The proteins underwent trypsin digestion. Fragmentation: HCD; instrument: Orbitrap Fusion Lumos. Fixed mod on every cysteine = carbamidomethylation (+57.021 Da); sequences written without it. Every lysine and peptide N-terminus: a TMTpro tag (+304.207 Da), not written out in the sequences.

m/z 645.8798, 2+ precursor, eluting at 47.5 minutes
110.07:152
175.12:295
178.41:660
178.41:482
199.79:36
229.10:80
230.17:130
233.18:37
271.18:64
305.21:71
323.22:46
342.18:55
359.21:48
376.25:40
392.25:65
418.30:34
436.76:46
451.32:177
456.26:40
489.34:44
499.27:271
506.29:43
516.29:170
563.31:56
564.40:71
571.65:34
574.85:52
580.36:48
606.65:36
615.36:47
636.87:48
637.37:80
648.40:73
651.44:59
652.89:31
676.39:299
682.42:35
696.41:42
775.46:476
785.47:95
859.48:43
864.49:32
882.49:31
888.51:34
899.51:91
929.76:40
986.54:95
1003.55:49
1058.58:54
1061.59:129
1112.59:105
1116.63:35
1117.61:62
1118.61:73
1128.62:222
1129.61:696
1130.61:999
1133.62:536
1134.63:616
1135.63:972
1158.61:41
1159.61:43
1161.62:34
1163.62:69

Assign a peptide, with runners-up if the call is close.
#1 SNGLVPMLR (99%)

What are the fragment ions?
175.12 -> y1; 271.18 -> y2-NH3; 305.21 -> tag ion; 342.18 -> int(PML); 392.25 -> b1; 499.27 -> y4-NH3; 506.29 -> b2; 516.29 -> y4; 563.31 -> b3; 615.36 -> y5; 636.87 -> p-H2O(2+); 637.37 -> p-NH3(2+); 648.40 -> a4; 676.39 -> b4; 775.46 -> b5; 785.47 -> y7; 882.49 -> y8-NH3; 899.51 -> y8; 1003.55 -> b7

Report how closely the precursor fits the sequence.
m/z calculated: 645.8798. Resulting error: 0.0 ppm.